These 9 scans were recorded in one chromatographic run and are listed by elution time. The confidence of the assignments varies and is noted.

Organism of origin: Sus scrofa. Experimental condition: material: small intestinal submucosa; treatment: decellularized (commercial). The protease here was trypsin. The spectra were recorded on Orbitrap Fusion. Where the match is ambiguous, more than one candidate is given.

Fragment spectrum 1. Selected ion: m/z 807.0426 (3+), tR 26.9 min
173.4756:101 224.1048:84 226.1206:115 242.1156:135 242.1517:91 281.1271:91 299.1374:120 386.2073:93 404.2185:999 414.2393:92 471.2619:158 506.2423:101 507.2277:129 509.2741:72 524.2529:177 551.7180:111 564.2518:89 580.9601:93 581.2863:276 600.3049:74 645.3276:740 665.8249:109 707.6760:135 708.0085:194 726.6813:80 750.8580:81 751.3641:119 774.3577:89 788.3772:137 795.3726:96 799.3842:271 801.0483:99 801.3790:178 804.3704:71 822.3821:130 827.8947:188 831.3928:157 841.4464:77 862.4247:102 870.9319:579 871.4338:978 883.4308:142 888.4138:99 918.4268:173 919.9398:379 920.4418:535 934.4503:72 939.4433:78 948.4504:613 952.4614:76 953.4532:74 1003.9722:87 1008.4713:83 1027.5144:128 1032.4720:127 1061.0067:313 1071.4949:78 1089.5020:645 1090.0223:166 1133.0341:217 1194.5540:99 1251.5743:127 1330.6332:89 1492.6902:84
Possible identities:
#1 GPSGPQGPSGPP[+15.9949]GP[+15.9949]KGNSGEP[+15.9949]GAP[+15.9949]GSK 70%
Assignments: 224.1048 [b3-18] | 226.1206 [internal PQ] | 242.1156 [b3] | 242.1517 [internal P[+15.9949]K] | 281.1271 [b4-18] | 299.1374 [b4] | 386.2073 [y4-18] | 404.2185 [y4] | 506.2423 [b6-18] | 507.2277 [b6-17] | 509.2741 [internal PP[+15.9949]GP[+15.9949]K] | 524.2529 [b6] | 564.2518 [b7-17] | 645.3276 [y7] | 665.8249 [b15^2+] | 726.6813 [y24^3+] | 750.8580 [y16^2+] | 751.3641 [b17^2+] | 799.3842 [y17^2+] | 801.0483 [precursor-18^3+] | 801.3790 [precursor-17^3+] | 804.3704 [b10-18] | 822.3821 [b10] | 827.8947 [y18^2+] | 831.3928 [y9] | 918.4268 [y10] | 919.9398 [y20^2+] | 920.4418 [y20^2+ isotope] | 939.4433 [y21-18^2+] | 948.4504 [y21^2+] | 1003.9722 [y22-17^2+] | 1008.4713 [b23^2+] | 1061.0067 [y23^2+] | 1071.4949 [b13-18] | 1089.5020 [b13] | 1133.0341 [y25^2+]

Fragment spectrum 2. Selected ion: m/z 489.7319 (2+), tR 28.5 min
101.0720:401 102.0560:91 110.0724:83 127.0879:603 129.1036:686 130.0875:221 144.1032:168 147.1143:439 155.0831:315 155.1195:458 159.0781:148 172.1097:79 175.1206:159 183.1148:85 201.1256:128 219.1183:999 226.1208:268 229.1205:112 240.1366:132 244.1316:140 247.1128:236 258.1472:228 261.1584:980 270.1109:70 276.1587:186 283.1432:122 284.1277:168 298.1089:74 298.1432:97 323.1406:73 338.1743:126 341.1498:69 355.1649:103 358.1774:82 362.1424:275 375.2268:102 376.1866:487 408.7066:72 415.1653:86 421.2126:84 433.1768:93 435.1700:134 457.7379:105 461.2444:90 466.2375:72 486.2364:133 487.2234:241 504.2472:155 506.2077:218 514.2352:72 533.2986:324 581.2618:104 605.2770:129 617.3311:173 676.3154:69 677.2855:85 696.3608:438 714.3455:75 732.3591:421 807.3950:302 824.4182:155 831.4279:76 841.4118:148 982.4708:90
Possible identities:
#1 M[+15.9949]VDLQN[+0.9840]NK 95%
Assignments: 101.0720 [immonium Q] | 129.1036 [y1-18] | 130.0875 [y1-17] | 147.1143 [y1] | 183.1148 [b2-64] | 219.1183 [a2] | 244.1316 [y2-17] | 247.1128 [b2] | 261.1584 [y2] | 298.1432 [b3-64] | 358.1774 [y3-18] | 362.1424 [b3] | 376.1866 [y3] | 457.7379 [precursor-64^2+] | 486.2364 [y4-18] | 487.2234 [y4-17] | 504.2472 [y4] | 617.3311 [y5] | 714.3455 [y6-18] | 732.3591 [y6] | 831.4279 [y7]

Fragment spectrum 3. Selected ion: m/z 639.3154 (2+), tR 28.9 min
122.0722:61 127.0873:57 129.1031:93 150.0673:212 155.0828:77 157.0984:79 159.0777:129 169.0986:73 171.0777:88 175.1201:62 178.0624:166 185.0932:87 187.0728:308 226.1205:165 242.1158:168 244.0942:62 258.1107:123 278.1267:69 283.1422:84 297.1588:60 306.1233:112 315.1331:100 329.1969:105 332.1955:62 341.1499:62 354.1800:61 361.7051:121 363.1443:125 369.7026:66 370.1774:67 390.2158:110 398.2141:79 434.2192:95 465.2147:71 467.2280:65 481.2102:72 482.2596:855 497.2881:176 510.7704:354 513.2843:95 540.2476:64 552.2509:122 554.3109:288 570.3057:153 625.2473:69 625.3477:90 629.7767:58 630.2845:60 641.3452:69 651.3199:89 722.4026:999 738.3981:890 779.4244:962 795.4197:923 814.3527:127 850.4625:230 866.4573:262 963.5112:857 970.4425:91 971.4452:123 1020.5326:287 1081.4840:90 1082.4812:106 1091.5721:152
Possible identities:
#1 GEAGPAGP[+15.9949]AGPAGPR 45%
#2 GEAGPAGPAGP[+15.9949]AGPR 20%
#3 GEAGP[+15.9949]AGPAGPAGPR 5%
Assignments (first sequence): 127.0873 [internal GP-28] | 155.0828 [internal GP] | 157.0984 [internal P[+15.9949]A-28] | 159.0777 [a2] | 169.0986 [internal PA] | 171.0777 [internal GP[+15.9949]] | 175.1201 [y1] | 185.0932 [internal P[+15.9949]A] | 187.0728 [b2] | 226.1205 [internal AGP] | 242.1158 [internal AGP[+15.9949]] | 258.1107 [b3] | 283.1422 [internal GPAG] | 297.1588 [internal AGPA] | 315.1331 [b4] | 329.1969 [y3] | 369.7026 [y8^2+] | 398.2141 [y9^2+] | 465.2147 [b6-18] | 467.2280 [internal PAGP[+15.9949]AG] | 482.2596 [y11^2+] | 497.2881 [y5] | 510.7704 [y12^2+] | 540.2476 [b7] | 554.3109 [y6] | 625.3477 [y7] | 738.3981 [y8] | 795.4197 [y9] | 866.4573 [y10] | 963.5112 [y11] | 1020.5326 [y12] | 1091.5721 [y13]

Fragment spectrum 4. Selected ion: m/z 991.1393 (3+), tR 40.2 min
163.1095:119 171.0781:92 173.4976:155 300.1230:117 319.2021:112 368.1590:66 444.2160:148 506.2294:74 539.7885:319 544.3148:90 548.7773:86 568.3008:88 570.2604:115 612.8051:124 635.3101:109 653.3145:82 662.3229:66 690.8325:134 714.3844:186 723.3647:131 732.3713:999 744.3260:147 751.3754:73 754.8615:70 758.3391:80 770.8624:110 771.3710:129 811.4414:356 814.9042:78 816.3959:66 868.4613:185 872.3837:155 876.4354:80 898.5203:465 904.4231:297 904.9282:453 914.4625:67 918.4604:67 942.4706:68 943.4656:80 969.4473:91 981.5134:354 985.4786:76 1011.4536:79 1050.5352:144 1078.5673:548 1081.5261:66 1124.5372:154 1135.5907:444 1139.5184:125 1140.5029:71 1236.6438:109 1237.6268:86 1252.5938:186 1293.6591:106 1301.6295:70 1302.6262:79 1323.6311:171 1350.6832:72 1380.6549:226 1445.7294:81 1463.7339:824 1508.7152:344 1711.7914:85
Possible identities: no peptide assigned

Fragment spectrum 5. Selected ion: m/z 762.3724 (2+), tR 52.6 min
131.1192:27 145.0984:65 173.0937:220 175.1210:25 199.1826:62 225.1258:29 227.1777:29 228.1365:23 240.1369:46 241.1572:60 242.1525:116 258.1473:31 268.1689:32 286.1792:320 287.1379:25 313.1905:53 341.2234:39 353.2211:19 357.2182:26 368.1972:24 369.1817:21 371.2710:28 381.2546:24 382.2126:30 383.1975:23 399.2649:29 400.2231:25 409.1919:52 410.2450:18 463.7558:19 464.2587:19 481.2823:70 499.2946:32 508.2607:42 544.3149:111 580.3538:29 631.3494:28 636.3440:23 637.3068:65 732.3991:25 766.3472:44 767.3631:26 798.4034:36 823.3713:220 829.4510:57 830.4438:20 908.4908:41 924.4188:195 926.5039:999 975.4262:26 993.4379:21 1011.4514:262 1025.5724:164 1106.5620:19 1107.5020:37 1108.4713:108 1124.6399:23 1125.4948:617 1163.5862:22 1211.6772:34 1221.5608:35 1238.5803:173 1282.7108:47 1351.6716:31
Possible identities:
#1 TALINSTGEEVAM[+31.9898]R 90%
Assignments: 145.0984 [a2] | 173.0937 [b2] | 175.1210 [y1] | 199.1826 [internal LI-28] | 227.1777 [internal LI] | 228.1365 [internal IN] | 268.1689 [b3-18] | 286.1792 [b3] | 341.2234 [internal LIN] | 371.2710 [a4] | 381.2546 [b4-18] | 399.2649 [b4] | 409.1919 [y3] | 508.2607 [y4] | 637.3068 [y5] | 766.3472 [y6] | 823.3713 [y7] | 924.4188 [y8] | 993.4379 [y9-18] | 1011.4514 [y9] | 1108.4713 [y10-17] | 1125.4948 [y10] | 1221.5608 [y11-17] | 1238.5803 [y11] | 1351.6716 [y12]

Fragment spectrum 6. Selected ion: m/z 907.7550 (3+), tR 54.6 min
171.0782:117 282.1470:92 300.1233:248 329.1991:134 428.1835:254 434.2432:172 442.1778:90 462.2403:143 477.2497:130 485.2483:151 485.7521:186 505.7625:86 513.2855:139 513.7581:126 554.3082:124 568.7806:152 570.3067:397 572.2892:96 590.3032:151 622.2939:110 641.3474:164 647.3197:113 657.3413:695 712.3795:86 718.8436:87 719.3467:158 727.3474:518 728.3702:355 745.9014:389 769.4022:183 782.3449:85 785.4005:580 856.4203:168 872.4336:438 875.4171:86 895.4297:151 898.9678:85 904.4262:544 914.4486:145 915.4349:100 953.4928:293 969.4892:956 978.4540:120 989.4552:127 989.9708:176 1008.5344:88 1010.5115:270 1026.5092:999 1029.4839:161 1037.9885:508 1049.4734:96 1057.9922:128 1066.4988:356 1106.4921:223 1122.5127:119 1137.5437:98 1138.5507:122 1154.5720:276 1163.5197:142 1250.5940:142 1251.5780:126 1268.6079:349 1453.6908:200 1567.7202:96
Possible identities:
#1 GFSGLQGPP[+15.9949]GPP[+15.9949]GSP[+15.9949]GEQGPSGASGP[+15.9949]AGPR 65%
Assignments: 171.0782 [internal P[+15.9949]G] | 300.1233 [internal P[+15.9949]GE] | 329.1991 [y3] | 428.1835 [internal P[+15.9949]GEQ] | 434.2432 [a5] | 462.2403 [b5] | 485.2483 [y11^2+] | 513.2855 [y5] | 513.7581 [y12^2+] | 568.7806 [y13-18^2+] | 570.3067 [y6] | 572.2892 [b6-18] | 590.3032 [b6] | 647.3197 [b7] | 657.3413 [y7] | 727.3474 [y16^2+] | 785.4005 [y9] | 872.4336 [y10] | 904.4262 [y20^2+] | 914.4486 [b10] | 969.4892 [y11] | 989.4552 [y22^2+] | 1026.5092 [y12] | 1029.4839 [y23-17^2+] | 1037.9885 [y23^2+] | 1057.9922 [y24-17^2+] | 1066.4988 [y24^2+] | 1137.5437 [y13-17] | 1138.5507 [y13-17 isotope] | 1154.5720 [y13] | 1250.5940 [b14-18] | 1251.5780 [b14-17] | 1268.6079 [b14] | 1453.6908 [y16] | 1567.7202 [b17]

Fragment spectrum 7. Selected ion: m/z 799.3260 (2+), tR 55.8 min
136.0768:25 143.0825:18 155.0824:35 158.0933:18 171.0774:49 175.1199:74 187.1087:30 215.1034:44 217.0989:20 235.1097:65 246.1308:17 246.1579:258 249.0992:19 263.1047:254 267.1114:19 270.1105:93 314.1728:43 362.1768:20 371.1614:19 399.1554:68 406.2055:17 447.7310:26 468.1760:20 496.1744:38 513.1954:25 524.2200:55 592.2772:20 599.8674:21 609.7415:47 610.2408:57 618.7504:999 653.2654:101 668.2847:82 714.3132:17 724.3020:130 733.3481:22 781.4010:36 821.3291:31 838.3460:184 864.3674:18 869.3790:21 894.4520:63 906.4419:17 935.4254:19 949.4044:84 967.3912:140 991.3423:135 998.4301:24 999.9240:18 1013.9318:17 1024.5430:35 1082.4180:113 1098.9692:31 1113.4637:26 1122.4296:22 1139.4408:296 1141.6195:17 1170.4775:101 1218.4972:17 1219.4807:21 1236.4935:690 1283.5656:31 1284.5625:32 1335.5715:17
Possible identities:
#1 FDVPGDENAEM[+31.9898]DAR 85%
Assignments: 155.0824 [internal PG] | 158.0933 [y1-17] | 175.1199 [y1] | 187.1087 [internal DV-28] | 215.1034 [internal DV] | 235.1097 [a2] | 246.1579 [y2] | 263.1047 [b2] | 270.1105 [internal PGD] | 362.1768 [b3] | 399.1554 [internal PGDE] | 524.2200 [y4] | 609.7415 [y11-18^2+] | 610.2408 [y11-17^2+] | 618.7504 [y11^2+] | 653.2654 [y5] | 668.2847 [y12^2+] | 724.3020 [y6] | 838.3460 [y7] | 967.3912 [y8] | 1082.4180 [y9] | 1139.4408 [y10] | 1219.4807 [b11-18] | 1236.4935 [y11] | 1335.5715 [y12]

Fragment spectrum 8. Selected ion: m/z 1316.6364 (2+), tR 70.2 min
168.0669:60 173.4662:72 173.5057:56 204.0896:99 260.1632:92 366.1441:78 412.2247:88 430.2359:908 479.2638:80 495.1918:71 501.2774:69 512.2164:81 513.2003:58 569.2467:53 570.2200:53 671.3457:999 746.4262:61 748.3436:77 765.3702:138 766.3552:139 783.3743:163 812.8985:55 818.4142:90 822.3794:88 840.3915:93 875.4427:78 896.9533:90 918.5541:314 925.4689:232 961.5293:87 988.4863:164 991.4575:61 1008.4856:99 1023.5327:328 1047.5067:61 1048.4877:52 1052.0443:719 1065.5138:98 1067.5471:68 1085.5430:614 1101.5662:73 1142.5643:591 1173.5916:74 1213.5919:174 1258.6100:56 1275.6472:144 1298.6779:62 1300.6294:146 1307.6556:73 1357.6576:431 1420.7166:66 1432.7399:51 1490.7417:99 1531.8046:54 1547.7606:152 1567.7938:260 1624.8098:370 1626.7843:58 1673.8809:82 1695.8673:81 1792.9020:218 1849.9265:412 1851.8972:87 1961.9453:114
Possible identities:
#1 GNDGSVGPVGPAGPIGSAGPP[+15.9949]GFP[+15.9949]GAP[+15.9949]GP[+15.9949]K 75%
Assignments: 260.1632 [y2] | 412.2247 [y4-18] | 430.2359 [y4] | 479.2638 [internal PVGPAG] | 501.2774 [y5] | 512.2164 [b6-18] | 513.2003 [b6-17] | 569.2467 [b7-18] | 570.2200 [b7-17] | 671.3457 [y7] | 765.3702 [b9-18] | 766.3552 [b9-17] | 783.3743 [b9] | 812.8985 [y18^2+] | 818.4142 [y8] | 822.3794 [b10-18] | 840.3915 [b10] | 875.4427 [y9] | 896.9533 [y20^2+] | 925.4689 [y21^2+] | 988.4863 [y10] | 991.4575 [b12-17] | 1008.4856 [b12] | 1023.5327 [y23^2+] | 1047.5067 [b13-18] | 1048.4877 [b13-17] | 1052.0443 [y24^2+] | 1065.5138 [b13] | 1085.5430 [y11] | 1101.5662 [y25^2+] | 1142.5643 [y12] | 1173.5916 [y27^2+] | 1213.5919 [y13] | 1258.6100 [b15-17] | 1275.6472 [b15] | 1300.6294 [y14] | 1307.6556 [precursor-18^2+] | 1357.6576 [y15] | 1490.7417 [b18] | 1547.7606 [b19] | 1567.7938 [y17] | 1624.8098 [y18] | 1626.7843 [b20-18] | 1695.8673 [y19] | 1792.9020 [y20] | 1849.9265 [y21] | 1961.9453 [b23]

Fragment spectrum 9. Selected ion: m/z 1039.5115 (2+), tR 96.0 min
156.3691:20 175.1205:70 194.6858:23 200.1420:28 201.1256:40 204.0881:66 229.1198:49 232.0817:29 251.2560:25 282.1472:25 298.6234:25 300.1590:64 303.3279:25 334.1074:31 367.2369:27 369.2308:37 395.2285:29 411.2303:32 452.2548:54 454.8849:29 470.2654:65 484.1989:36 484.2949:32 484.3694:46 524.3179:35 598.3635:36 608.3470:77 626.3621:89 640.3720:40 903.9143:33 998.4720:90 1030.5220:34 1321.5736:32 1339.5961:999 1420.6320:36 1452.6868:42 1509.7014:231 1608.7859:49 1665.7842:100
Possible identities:
#1 EVALGVGIPEDSIFTM[+15.9949]P[+15.9949]DR 65%
Assignments: 175.1205 [y1] | 201.1256 [a2] | 229.1198 [b2] | 282.1472 [b3-18] | 300.1590 [b3] | 367.2369 [internal VGIP] | 395.2285 [b4-18] | 452.2548 [b5-18] | 470.2654 [b5] | 598.3635 [a7] | 608.3470 [b7-18] | 626.3621 [b7] | 998.4720 [y8] | 1030.5220 [precursor-18^2+] | 1321.5736 [y11-18] | 1339.5961 [y11] | 1452.6868 [y12] | 1509.7014 [y13] | 1608.7859 [y14] | 1665.7842 [y15]